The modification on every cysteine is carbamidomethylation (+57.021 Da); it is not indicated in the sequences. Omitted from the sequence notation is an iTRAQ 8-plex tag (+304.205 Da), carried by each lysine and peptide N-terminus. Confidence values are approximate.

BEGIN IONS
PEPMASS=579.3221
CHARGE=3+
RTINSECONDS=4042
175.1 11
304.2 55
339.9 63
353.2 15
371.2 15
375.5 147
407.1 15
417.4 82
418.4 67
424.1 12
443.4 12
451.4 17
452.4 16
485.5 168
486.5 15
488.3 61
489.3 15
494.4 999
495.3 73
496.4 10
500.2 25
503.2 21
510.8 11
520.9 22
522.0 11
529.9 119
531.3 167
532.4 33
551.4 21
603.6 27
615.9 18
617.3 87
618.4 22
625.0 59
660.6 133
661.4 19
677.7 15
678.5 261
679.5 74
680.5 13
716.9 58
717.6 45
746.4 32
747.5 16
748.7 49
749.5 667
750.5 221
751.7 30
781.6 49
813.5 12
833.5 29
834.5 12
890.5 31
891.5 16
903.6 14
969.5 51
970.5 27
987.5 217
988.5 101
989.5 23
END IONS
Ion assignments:
ion	m/z
y9++	494.4
b4	749.5
b3	678.5
b4 13C	750.5
y9	987.5
y9-H2O++	485.5
b2	531.3
b4++	375.5
b10++ or b3-H2O	660.6
y10++	529.9
y9 13C	988.5
y5	617.3
y3 or y7++	417.4
b3 13C	679.5
b1	418.4
y4	488.3
b9++	625.0
y2	304.2
y9-H2O	969.5
b12++	781.6
b2 13C	532.4
y6	746.4
y8	890.5
y7	833.5
y11++	603.6
y10-H2O++	520.9
y5 13C	618.4
b8-H2O++	551.4
y8 13C	891.5
y6 13C	747.5
y4 13C	489.3
b6	903.6
y7 13C	834.5
Rank 1: ILFAPGSEEAIER
P(correct): 0.99
Runners-up: none in contention
PTMs: only the fixed ones
Calculated mass: 1734.9459 Da
Error: -0.8 ppm
Explained intensity: 86%
Bond coverage: 11 of 12
Source protein: Kinesin-like protein KIF1A (Kif1a, F1M4A4)
Order taken from the database: A10-I11

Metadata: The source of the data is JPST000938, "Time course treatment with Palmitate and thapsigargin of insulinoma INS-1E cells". Source organism: Rattus rattus. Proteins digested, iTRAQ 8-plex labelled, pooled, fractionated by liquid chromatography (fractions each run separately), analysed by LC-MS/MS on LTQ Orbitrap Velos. Sample details: material: INS-1E insulinoma cells; strain: INS-1E. Proteolysis was carried out with trypsin. The instrument in this experiment was LTQ Orbitrap Velos; ions were fragmented by CID. Low-resolution MS/MS; allow 0.5 m/z on fragment masses.